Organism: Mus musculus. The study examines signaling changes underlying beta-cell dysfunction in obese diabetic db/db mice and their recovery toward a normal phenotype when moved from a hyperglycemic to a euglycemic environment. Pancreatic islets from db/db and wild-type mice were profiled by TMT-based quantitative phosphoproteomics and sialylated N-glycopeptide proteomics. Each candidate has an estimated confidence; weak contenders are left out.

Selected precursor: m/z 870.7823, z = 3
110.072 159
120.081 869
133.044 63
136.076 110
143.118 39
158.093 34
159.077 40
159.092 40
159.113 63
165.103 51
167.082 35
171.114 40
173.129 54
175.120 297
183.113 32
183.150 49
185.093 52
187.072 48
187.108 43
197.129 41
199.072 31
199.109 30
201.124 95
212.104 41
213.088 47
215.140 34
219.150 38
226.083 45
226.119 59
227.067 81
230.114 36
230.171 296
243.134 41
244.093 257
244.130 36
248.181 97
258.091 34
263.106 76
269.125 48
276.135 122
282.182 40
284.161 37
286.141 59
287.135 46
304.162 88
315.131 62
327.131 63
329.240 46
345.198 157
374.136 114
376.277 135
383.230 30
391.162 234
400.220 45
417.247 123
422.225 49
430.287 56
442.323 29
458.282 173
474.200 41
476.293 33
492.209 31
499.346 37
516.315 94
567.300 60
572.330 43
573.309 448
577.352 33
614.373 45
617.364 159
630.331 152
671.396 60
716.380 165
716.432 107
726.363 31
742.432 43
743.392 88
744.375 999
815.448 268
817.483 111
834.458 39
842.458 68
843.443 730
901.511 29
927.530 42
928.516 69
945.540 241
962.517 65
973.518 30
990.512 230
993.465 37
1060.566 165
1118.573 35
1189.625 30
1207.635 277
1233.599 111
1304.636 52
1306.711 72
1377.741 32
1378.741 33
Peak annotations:
175.120 y(1) +R
304.162 y(2) +E
417.247 y(3) +I
516.315 y(4) +V
617.364 y(5) +T
716.432 y(6) +V
817.483 y(7) +T
945.540 y(8) +Q
1060.566 y(9) +N[+0.9840]
1207.635 y(10) +F
1306.711 y(11) +V
1377.741 y(12) +A
345.198 b(1) +[+229.1629]-D
458.282 b(2) +L
573.309 b(3) +N[+0.9840]
630.331 b(4) +G
744.375 b(5) +N
843.443 b(6) +V
990.512 b(7) +F
1118.573 b(8) +Q
1233.599 b(9) +D
1304.636 b(10) +A
158.093 y(1)-NH3
287.135 y(2)-NH3
400.220 y(3)-NH3
927.530 y(8)-H2O
928.516 y(8)-NH3
1189.625 y(10)-H2O
726.363 b(5)-H2O
430.287 a(2)
716.380 a(5)
815.448 a(6)
962.517 a(7)
143.118 int AV-CO
159.077 int DA-CO
171.114 int AV
173.129 int TV-CO
183.113 int TV-H2O
187.072 int DA
201.124 int TV
212.104 int QT-H2O
215.140 int IE-CO
230.114 int QT
243.134 int IE
244.093 int QD
263.106 int FN[+0.9840]
276.135 int FQ
286.141 int LN[+0.9840]G
315.131 int QDA
391.162 int FQD
492.209 int FN[+0.9840]QT
120.081 immonium F
230.171 tag ion
1378.741 y(12)+i
ID: [+229.1629]-DLN[+0.9840]GNVFQDAVFN[+0.9840]QTVTVIER - near certain
Formula: C112[13C]4H181N28[15N]O39
Monoisotopic mass: 2609.3176 Da
Precursor mass error: +2.9 ppm
Matched intensity: 77%
Backbone bonds with an ion: 20 of 20
Protein: Translocon-associated protein subunit alpha (Ssr1, Q9CY50)
Position in protein: 179-199
Organism: Mus musculus
Observed mass: 2609.325 Da
Residues the ladder does not order: none